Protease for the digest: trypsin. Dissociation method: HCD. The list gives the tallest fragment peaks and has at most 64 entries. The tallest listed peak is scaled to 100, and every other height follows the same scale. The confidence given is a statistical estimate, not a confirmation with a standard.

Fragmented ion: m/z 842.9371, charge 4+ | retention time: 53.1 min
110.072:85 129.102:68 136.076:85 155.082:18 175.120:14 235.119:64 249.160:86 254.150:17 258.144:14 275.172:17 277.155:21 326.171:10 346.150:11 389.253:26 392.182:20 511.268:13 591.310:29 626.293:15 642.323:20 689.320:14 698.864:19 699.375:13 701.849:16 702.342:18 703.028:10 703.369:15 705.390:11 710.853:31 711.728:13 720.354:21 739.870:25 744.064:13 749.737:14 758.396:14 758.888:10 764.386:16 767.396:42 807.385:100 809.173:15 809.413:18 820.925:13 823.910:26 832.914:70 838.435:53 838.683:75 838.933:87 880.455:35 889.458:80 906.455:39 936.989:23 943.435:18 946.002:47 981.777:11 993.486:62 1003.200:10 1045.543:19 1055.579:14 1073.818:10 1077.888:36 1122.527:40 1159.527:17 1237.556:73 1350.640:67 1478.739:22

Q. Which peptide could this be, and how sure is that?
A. HPEYNRPLLANDLMLIKLDESVSESDTIR
ID confidence: 99%

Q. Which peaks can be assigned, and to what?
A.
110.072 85 imm H
129.102 68 unknown
136.076 85 imm Y
155.082 18 unknown
175.120 14 y1
235.119 64 b2
249.160 86 unknown
254.150 17 unknown
258.144 14 unknown
275.172 17 unknown
277.155 21 unknown
326.171 10 unknown
346.150 11 b3-H2O
389.253 26 y3
392.182 20 unknown
511.268 13 unknown
591.310 29 y5
626.293 15 unknown
642.323 20 unknown
689.320 14 unknown
698.864 19 unknown
699.375 13 unknown
701.849 16 b12-H2O++
702.342 18 y6-H2O
703.028 10 unknown
703.369 15 unknown
705.390 11 unknown
710.853 31 b12++
711.728 13 unknown
720.354 21 y6
739.870 25 y13++
744.064 13 unknown
749.737 14 b19+++
758.396 14 b13-H2O++
758.888 10 b13-NH3++
764.386 16 unknown
767.396 42 b13++
807.385 100 y7
809.173 15 unknown
809.413 18 unknown
820.925 13 unknown
823.910 26 b14-H2O++
832.914 70 b14++
838.435 53 parent-H2O++++
838.683 75 parent-NH3++++
838.933 87 parent-NH3++++ isotope
880.455 35 b15-H2O++
889.458 80 b15++
906.455 39 y8
936.989 23 b16-H2O++
943.435 18 unknown
946.002 47 b16++
981.777 11 unknown
993.486 62 y9
1003.200 10 unknown
1045.543 19 y27+++
1055.579 14 unknown
1073.818 10 unknown
1077.888 36 y28+++
1122.527 40 y10
1159.527 17 unknown
1237.556 73 y11
1350.640 67 y12
1478.739 22 y13